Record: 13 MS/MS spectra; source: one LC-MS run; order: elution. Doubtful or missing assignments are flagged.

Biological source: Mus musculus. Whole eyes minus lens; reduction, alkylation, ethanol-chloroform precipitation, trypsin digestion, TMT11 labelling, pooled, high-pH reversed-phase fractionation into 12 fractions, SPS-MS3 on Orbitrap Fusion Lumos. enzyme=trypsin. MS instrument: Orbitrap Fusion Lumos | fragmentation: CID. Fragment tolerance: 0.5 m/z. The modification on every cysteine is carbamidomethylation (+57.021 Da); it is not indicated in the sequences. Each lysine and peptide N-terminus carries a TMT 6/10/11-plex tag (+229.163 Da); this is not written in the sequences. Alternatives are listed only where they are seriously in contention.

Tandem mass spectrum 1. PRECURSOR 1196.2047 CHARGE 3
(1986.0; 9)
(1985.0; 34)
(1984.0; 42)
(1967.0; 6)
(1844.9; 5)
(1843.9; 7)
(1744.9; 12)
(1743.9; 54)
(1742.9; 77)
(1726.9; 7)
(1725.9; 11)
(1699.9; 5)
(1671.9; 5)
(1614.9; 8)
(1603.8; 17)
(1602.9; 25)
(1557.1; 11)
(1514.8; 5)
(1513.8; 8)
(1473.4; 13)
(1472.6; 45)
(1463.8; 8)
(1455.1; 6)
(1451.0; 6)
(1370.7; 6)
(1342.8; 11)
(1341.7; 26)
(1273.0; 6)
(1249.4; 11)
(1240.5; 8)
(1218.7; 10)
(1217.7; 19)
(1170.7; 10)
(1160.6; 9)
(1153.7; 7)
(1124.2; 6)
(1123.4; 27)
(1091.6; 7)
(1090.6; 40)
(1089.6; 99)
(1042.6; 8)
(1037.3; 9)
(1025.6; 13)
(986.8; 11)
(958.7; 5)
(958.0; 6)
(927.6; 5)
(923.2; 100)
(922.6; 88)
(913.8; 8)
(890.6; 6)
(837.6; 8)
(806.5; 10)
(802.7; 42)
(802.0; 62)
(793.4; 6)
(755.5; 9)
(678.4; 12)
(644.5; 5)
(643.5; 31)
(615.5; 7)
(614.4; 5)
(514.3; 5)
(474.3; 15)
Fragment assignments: -
Shortlist: no reliable match

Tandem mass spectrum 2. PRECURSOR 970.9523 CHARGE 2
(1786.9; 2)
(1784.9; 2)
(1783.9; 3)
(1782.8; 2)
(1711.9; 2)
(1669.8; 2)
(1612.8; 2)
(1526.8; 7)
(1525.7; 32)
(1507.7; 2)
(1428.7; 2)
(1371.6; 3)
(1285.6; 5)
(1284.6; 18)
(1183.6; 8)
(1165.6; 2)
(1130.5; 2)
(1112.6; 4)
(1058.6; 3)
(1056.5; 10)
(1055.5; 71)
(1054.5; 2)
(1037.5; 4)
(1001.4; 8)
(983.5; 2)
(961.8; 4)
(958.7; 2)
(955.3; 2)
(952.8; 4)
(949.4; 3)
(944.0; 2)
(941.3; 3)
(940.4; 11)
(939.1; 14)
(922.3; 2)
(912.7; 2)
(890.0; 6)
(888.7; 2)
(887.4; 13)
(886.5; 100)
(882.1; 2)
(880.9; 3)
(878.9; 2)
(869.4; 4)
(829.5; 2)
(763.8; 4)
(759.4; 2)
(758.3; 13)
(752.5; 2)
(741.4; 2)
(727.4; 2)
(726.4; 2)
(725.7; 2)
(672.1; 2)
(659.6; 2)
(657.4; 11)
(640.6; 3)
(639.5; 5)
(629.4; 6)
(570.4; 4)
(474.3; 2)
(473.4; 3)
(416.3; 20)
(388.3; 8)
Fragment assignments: 758.3 y(7) | 829.5 y(8) +A | 886.5 y(9) +G | 1001.4 y(10) +N[Deamidated] | 1130.5 y(11) +E | 1284.6 y(13) +PG | 1371.6 y(14) +S | 1428.7 y(15) +G | 1525.7 y(16) +P | 416.3 b(2) +GE | 657.4 b(5) +PGS | 940.4 b(8) +PGE | 1055.5 b(9) +N[Deamidated] | 1112.6 b(10) +G | 1183.6 b(11) +A | 1612.8 b(15) | 1669.8 b(16) +G | 741.4 y(7)-NH3 | 869.4 y(9)-NH3 | 1507.7 y(16)-H2O | 1037.5 b(9)-H2O | 1165.6 b(11)-H2O | 388.3 a(2) | 629.4 a(5) | 759.4 y(7) 13C | 887.4 y(9) 13C | 941.3 b(8) 13C | 1056.5 b(9) 13C | 1285.6 y(13) 13C | 1526.8 y(16) 13C
Shortlist:
1) GEPGSPGEN[Deamidated]GAP[Oxidation]GQMGPR [likely]
2) GEPGSPGEN[Deamidated]GAPGQM[Oxidation]GPR [unlikely]
These differ only in where the modification sits.
From protein: Collagen alpha-1(I) chain (Col1a1, P11087)

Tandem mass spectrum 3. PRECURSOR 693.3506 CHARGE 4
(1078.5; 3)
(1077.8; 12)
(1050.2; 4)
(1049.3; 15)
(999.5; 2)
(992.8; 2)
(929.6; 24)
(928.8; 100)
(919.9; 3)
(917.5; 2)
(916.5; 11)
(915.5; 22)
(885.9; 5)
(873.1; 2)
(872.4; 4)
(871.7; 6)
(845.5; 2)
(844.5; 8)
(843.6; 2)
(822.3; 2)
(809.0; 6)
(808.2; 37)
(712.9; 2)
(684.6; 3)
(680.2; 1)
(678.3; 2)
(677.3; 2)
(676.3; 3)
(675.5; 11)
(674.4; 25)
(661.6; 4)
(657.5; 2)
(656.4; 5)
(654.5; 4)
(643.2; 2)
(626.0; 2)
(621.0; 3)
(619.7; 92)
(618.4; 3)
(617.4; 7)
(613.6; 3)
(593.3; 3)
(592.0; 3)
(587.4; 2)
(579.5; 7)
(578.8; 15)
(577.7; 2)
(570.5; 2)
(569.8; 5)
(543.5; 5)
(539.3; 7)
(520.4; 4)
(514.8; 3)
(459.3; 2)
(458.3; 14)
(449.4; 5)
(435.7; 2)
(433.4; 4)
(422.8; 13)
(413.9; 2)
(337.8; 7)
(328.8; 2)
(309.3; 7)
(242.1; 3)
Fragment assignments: 433.4 y(2) +GK | 520.4 y(3) +S | 617.4 y(4) +P | 309.3 y(4)++ | 808.2 y(15)++ | 843.6 y(16)++ +A | 928.8 y(18)++ +P[Oxidation]G | 619.7 y(18)+++ | 587.4 b(4) | 844.5 b(7) +SP[Oxidation]G | 422.8 b(7)++ | 915.5 b(8) +A | 458.3 b(8)++ | 578.8 b(11)++ +P[Oxidation]GA | 1077.8 b(22)++ | 674.4 b(5) or y(5) | 1049.3 y(21)++ or b(21)++ | 618.4 y(4) 13C | 845.5 b(7) 13C | 916.5 b(8) 13C
Shortlist:
1) GENGSP[Oxidation]GAP[Oxidation]GAP[Oxidation]GHP[Oxidation]GPP[Oxidation]GPVGPSGK [possible]
2) GENGSP[Oxidation]GAP[Oxidation]GAP[Oxidation]GHPGP[Oxidation]P[Oxidation]GPVGPSGK [unlikely]
These differ only in where the modification sits.

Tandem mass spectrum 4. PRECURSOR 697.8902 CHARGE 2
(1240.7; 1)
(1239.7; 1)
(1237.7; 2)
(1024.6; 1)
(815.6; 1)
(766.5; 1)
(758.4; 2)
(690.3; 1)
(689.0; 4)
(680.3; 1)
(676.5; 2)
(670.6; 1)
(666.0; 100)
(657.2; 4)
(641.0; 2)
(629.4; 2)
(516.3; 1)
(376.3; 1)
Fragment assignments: 376.3 y(1) +K | 516.3 b(3) +SAQ | 629.4 b(4) +I | 758.4 b(5) +E | 689.0 precursor-H2O++
Shortlist:
1) SAQIEM[Oxidation]NK [likely]

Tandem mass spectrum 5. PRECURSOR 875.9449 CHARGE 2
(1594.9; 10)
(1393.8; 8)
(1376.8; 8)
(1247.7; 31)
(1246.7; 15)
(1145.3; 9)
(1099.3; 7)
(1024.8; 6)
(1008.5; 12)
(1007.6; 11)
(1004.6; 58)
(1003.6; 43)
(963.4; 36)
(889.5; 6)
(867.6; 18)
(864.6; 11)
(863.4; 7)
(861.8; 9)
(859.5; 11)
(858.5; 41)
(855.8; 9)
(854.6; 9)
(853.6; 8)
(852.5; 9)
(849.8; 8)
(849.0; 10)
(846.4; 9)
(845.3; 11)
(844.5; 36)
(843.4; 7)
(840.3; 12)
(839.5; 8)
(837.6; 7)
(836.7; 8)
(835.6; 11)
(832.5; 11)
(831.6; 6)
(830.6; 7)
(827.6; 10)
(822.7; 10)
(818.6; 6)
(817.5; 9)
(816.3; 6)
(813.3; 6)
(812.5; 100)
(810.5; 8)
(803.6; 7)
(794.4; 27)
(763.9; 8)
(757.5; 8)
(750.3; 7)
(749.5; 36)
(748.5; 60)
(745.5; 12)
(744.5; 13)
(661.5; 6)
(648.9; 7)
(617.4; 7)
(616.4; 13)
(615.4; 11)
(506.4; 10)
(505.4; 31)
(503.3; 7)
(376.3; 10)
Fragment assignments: 376.3 y(1) +K | 505.4 y(2) +E | 748.5 y(5) +GAD | 863.4 y(6) +N[Deamidated] | 1007.6 y(8) +GS | 503.3 b(3) +ESG | 616.4 b(4) +I | 744.5 b(5) +Q | 1003.6 b(8) +GSN[Deamidated] | 1246.7 b(11) +GAD | 506.4 y(2) 13C | 749.5 y(5) 13C
Shortlist:
1) ESGIQGSN[Deamidated]GADEK [confident]
From protein: Zinc transporter ZIP12 (Slc39a12, Q5FWH7)

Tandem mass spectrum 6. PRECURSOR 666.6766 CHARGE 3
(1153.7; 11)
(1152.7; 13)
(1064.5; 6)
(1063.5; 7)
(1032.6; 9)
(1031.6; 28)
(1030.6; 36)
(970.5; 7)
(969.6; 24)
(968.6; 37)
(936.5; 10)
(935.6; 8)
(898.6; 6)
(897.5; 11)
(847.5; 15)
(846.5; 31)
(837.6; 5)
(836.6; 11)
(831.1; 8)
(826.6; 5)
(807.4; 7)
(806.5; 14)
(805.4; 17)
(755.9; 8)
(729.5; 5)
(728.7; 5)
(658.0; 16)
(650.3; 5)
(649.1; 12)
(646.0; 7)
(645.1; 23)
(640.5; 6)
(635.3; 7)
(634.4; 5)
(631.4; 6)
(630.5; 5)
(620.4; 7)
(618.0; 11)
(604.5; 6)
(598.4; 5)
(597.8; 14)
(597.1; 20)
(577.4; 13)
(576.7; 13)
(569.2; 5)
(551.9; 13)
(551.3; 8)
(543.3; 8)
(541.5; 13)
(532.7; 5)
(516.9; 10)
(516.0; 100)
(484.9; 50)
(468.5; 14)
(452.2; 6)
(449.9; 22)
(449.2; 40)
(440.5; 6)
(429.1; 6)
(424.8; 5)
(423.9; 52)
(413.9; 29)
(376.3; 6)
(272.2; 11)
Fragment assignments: 376.3 y(1) +K | 620.4 y(3) +ED | 846.5 y(5) +PE | 423.9 y(5)++ | 1030.6 y(7) +P[Oxidation]A | 516.0 y(7)++ | 551.3 y(8)++ +A | 728.7 y(12)++ | 543.3 b(4) | 640.5 b(5) +P | 826.6 b(7) +EG | 413.9 b(7)++ | 897.5 b(8) +A | 449.2 b(8)++ | 968.6 b(9) +A | 484.9 b(9)++ | 541.5 b(10)++ +P[Oxidation] | 1152.7 b(11) +A | 576.7 b(11)++ | 468.5 b(3)-H2O | 440.5 b(8)-H2O++ | 847.5 y(5) 13C | 898.6 b(8) 13C | 969.6 b(9) 13C | 1031.6 y(7) 13C | 1153.7 b(11) 13C
Shortlist:
1) GQAGPEGAAP[Oxidation]APEEDK [likely]

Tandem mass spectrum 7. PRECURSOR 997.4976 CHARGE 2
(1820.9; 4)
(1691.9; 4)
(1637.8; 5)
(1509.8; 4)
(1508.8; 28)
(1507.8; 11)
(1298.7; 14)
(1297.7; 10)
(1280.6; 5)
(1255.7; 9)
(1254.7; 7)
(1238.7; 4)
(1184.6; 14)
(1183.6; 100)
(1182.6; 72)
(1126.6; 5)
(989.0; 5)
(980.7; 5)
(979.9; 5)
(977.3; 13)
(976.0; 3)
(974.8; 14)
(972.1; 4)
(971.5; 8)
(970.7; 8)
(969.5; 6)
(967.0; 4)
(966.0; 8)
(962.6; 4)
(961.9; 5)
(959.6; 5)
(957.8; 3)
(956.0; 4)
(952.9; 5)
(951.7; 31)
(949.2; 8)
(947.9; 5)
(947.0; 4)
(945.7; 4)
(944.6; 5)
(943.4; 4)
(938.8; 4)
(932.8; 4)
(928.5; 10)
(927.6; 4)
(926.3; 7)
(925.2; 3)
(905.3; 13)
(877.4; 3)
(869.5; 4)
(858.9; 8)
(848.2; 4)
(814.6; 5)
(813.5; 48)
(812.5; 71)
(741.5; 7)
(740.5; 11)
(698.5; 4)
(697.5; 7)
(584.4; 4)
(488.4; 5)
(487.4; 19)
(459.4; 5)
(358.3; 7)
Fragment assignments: 740.5 y(6) | 1182.6 y(11) | 1297.7 y(12) +N[Deamidated] | 1507.8 y(14) +PL | 358.3 b(1) +Q | 487.4 b(2) +E | 584.4 b(3) +P | 697.5 b(4) +L | 812.5 b(5) +N[Deamidated] | 869.5 b(6) +G | 1254.7 b(10) | 1280.6 y(12)-NH3 | 459.4 a(2) | 969.5 a(8) | 488.4 b(2) 13C | 698.5 b(4) 13C | 813.5 b(5) 13C
Shortlist:
1) QEPLN[Deamidated]GGAPCPPLEER [confident]
From protein: Somatomedin-B and thrombospondin type-1 domain-containing protein (Sbspon, Q3UPR9)

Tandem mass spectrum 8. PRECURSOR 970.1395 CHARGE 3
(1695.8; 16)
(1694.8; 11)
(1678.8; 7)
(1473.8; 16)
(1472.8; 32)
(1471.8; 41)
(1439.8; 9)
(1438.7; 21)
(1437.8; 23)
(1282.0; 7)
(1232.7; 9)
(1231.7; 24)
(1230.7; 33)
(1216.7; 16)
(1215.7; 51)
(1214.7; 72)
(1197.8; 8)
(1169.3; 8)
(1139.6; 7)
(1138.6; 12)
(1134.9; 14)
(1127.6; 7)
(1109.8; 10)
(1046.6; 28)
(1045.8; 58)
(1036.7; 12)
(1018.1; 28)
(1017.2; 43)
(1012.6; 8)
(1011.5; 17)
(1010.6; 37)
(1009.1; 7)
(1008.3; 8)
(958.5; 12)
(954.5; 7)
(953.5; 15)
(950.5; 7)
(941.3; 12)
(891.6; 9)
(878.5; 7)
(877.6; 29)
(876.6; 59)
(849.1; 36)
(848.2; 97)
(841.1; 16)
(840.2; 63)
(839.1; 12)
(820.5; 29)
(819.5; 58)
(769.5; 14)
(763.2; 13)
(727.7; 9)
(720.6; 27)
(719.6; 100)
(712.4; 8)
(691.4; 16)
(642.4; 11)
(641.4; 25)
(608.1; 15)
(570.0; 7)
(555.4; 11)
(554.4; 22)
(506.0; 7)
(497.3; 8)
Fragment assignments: 497.3 y(5) | 554.4 y(6) +G | 641.4 y(7) +S | 712.4 y(8) +A | 769.5 y(9) +G | 953.5 y(11) +PS | 1010.6 y(12) +G | 506.0 y(12)++ | 1138.6 y(13) +Q | 570.0 y(13)++ | 1437.8 y(16) +P[Oxidation]GE | 719.6 y(16)++ | 763.2 y(17)++ +S | 1694.8 y(19) +P[Oxidation]G | 848.2 y(19)++ | 891.6 y(20)++ +S | 1017.2 y(23)++ +PPG | 1045.8 y(24)++ +G | 1109.8 y(25)++ +Q | 691.4 b(5) | 819.5 b(6) +Q | 876.6 b(7) +G | 1127.6 b(10) +PPG | 1214.7 b(11) +S | 608.1 b(11)++ | 1471.8 b(14) +P[Oxidation]GS | 950.5 b(18)++ | 1134.9 b(23)++ | 839.1 y(19)-H2O++ | 1008.3 y(23)-H2O++ | 1036.7 y(24)-H2O++ | 941.3 b(18)-H2O++ | 1169.3 b(24)-H2O++ | 1282.0 b(27)-H2O++ | 555.4 y(6) 13C | 642.4 y(7) 13C | 820.5 b(6) 13C | 877.6 b(7) 13C | 954.5 y(11) 13C | 1011.5 y(12) 13C | 1139.6 y(13) 13C | 1215.7 b(11) 13C | 1438.7 y(16) 13C | 1472.8 b(14) 13C
Shortlist:
1) GFSGLQGPPGSP[Oxidation]GSP[Oxidation]GEQGPSGASGPAGPR [likely]
2) GFSGLQGPP[Oxidation]GSPGSP[Oxidation]GEQGPSGASGPAGPR [unlikely]
These differ only in where the modification sits.

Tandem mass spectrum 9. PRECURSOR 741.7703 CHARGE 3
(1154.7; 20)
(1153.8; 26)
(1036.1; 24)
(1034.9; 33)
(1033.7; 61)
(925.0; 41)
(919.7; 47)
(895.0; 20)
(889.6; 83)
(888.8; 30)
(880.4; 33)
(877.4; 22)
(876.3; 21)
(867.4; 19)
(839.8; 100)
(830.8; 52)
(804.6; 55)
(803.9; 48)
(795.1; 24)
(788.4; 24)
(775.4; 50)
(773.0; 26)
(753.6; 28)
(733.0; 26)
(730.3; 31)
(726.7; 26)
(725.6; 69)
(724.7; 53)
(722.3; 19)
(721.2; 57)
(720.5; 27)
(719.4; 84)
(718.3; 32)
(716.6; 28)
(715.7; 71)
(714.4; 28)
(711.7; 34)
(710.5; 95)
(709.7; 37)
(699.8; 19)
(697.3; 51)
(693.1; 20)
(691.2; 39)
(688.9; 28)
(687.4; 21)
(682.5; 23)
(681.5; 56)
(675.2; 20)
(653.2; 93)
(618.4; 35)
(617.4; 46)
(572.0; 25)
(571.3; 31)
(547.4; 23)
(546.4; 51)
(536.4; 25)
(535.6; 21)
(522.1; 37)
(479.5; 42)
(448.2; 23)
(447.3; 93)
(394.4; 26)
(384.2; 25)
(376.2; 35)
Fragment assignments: 376.2 y(1) +K | 447.3 y(2) +A | 546.4 y(3) +V | 617.4 y(4) +A | 718.3 y(5) +T | 775.4 y(6) +G | 919.7 y(8) +GS | 719.4 y(13)++ | 394.4 b(3)++ +KAE | 479.5 b(5)++ +IG | 571.3 b(7)++ +IA | 653.2 b(8)++ +M[Dioxidation] | 681.5 b(9)++ +G | 753.6 b(11)++ +SG | 803.9 b(12)++ +T | 839.8 b(13)++ +A | 888.8 b(14)++ +V | 925.0 b(15)++ +A | 795.1 b(12)-H2O++ | 448.2 y(2) 13C | 547.4 y(3) 13C
Shortlist:
1) KAEIGIAM[Dioxidation]GSGTAVAK [probable]

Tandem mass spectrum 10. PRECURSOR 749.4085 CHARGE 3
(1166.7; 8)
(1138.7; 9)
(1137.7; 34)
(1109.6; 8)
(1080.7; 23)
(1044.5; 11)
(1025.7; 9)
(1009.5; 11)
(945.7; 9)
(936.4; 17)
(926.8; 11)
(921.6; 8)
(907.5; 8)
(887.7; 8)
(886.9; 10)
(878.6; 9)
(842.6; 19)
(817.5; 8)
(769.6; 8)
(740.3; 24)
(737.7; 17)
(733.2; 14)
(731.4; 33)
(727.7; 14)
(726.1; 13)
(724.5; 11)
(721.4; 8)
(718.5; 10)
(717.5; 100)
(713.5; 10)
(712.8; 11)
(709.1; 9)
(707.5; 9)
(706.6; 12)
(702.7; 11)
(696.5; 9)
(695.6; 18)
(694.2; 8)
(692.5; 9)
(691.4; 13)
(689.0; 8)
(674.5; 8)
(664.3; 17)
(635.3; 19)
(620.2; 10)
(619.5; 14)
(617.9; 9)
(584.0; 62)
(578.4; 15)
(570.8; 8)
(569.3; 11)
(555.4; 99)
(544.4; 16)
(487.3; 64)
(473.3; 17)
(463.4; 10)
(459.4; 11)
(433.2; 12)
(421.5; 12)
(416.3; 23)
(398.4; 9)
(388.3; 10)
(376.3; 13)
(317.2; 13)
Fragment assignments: 376.3 y(1) +K | 433.2 y(2) +G | 842.6 y(7) | 1109.6 y(10) +PP[Oxidation]G | 555.4 y(10)++ | 1166.7 y(11) +G | 584.0 y(11)++ | 619.5 y(12)++ +A | 388.3 b(2) +TG | 1009.5 b(9) | 1080.7 b(10) +A | 1137.7 b(11) +G | 569.3 b(11)++ | 617.9 b(12)++ +P | 674.5 b(13)++ +P[Oxidation] | 907.5 b(19)++ | 936.4 b(20)++ +G | 416.3 y(2)-NH3 | 487.3 y(3)-NH3 | 878.6 b(8)-H2O | 1138.7 b(11) 13C
Shortlist:
1) TGPP[Oxidation]GPSGIAGPP[Oxidation]GPP[Oxidation]GAAGK [unlikely]

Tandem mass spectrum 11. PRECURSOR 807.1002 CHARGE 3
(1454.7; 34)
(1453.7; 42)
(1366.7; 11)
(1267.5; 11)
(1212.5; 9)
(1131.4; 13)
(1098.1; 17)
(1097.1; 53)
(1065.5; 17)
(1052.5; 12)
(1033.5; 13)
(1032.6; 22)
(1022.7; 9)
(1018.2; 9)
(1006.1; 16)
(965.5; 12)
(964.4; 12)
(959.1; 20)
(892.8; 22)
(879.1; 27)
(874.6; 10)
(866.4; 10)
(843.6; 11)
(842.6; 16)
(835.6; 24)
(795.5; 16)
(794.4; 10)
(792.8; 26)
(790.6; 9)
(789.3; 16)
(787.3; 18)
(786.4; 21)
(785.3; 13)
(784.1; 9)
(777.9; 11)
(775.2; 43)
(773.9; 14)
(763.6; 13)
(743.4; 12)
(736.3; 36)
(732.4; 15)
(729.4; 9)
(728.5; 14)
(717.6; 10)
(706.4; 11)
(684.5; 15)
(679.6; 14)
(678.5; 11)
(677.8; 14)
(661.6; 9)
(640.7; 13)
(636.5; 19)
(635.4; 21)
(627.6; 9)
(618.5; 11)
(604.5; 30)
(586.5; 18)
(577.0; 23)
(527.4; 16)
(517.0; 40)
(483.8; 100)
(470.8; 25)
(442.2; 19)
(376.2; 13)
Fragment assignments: 635.4 y(5) | 736.3 y(6) +T | 964.4 y(8) +EV | 1065.5 y(9) +T | 1212.5 y(10) +F | 1453.7 y(12) +LQ | 785.3 y(13)++ +N[Deamidated] | 483.8 b(7)++ | 604.5 b(9)++ +LQ | 677.8 b(10)++ +F | 728.5 b(11)++ +T | 842.6 b(13)++ +EV | 1006.1 b(16)++ +TPE | 732.4 b(5)-H2O | 835.6 y(7) or y(14)++ | 1454.7 y(12) 13C
Shortlist:
1) RVPAPTN[Deamidated]LQFTEVTPESFR [probable]
From protein: Collagen alpha-1(XII) chain (Col12a1, Q60847)

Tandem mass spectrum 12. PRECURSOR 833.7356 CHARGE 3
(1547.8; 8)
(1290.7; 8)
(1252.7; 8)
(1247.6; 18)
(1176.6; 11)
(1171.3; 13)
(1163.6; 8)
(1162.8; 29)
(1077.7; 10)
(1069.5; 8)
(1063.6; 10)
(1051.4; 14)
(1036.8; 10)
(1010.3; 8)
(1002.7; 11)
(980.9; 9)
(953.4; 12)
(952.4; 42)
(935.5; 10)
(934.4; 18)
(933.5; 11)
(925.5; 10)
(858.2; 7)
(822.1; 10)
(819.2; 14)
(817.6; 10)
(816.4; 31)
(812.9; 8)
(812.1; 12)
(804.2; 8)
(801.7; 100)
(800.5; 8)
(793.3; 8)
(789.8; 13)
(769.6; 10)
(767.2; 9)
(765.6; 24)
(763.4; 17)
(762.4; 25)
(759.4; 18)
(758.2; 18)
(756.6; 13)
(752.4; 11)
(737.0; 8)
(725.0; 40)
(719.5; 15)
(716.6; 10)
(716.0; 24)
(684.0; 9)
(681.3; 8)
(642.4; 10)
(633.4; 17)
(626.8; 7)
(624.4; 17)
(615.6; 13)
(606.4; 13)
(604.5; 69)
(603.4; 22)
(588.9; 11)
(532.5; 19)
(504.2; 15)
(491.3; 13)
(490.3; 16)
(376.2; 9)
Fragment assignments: 504.2 y(5) | 762.4 y(7) +EE | 952.4 y(8) +W[Trp->Kynurenin] | 1051.4 y(9) +V | 1252.7 y(11) +NS | 626.8 y(11)++ | 925.5 y(17)++ | 1063.6 b(8) | 1176.6 b(9) +L | 1247.6 b(10) +A | 624.4 b(10)++ | 681.3 b(11)++ +N | 725.0 b(12)++ +S | 1547.8 b(13) +V | 716.0 b(12)-H2O++ | 765.6 b(13)-H2O++ | 953.4 y(8) 13C
Shortlist:
1) VM[Oxidation]SSIGNELANSVW[Trp->Kynurenin]EEGSQGR [probable]
From protein: Arf-GAP with GTPase, ANK repeat and PH domain-containing protein 1 (Agap1, Q8BXK8)

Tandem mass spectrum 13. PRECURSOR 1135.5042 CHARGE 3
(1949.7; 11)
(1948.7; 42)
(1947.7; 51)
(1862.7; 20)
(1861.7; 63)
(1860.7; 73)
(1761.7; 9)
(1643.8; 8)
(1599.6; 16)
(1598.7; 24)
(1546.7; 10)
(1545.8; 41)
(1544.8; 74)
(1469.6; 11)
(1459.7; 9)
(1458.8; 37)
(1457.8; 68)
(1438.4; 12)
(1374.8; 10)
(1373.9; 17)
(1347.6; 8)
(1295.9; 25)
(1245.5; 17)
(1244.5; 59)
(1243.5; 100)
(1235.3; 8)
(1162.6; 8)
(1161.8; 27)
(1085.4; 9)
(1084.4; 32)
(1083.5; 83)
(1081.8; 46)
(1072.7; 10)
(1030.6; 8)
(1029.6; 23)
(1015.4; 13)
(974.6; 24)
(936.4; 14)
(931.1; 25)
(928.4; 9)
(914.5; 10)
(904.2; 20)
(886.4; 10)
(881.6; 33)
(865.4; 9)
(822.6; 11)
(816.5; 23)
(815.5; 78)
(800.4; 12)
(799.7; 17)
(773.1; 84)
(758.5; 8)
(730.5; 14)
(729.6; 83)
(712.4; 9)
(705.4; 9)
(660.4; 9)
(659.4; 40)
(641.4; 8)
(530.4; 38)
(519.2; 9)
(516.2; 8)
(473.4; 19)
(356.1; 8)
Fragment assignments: 473.4 y(2) +PK | 530.4 y(3) +G | 659.4 y(4) +E | 758.5 y(5) +V | 815.5 y(6) +G | 914.5 y(7) +V | 1029.6 y(8) +D | 1457.8 y(12) | 729.6 y(12)++ | 1544.8 y(13) +S | 773.1 y(13)++ | 1643.8 y(14) +V | 822.6 y(14)++ | 904.2 y(15)++ +Y | 1081.8 y(18)++ +PEE | 1161.8 y(19)++ +C | 1235.3 y(20)++ +F | 705.4 b(4) | 865.4 b(5) +C | 936.4 b(6) +A | 1083.5 b(7) +F | 1243.5 b(8) +C | 1469.6 b(10) +PE | 1598.7 b(11) +E | 1761.7 b(12) +Y | 881.6 b(12)++ | 1860.7 b(13) +V | 931.1 b(13)++ | 1947.7 b(14) +S | 974.6 b(14)++ | 1295.9 b(20)++ | 1373.9 b(22)++ +GV | 1438.4 b(23)++ +E | 641.4 y(4)-H2O | 1072.7 y(18)-H2O++ | 660.4 y(4) 13C | 816.5 y(6) 13C | 1030.6 y(8) 13C | 1084.4 b(7) 13C | 1244.5 b(8) 13C | 1458.8 y(12) 13C | 1545.8 y(13) 13C | 1599.6 b(11) 13C | 1861.7 b(13) 13C | 1948.7 b(14) 13C
Shortlist:
1) EGECCAFCPEEYVSPN[Deamidated]SEDVGVEGPK [probable]
From protein: Collagen alpha-1(I) chain (Col1a1, P11087)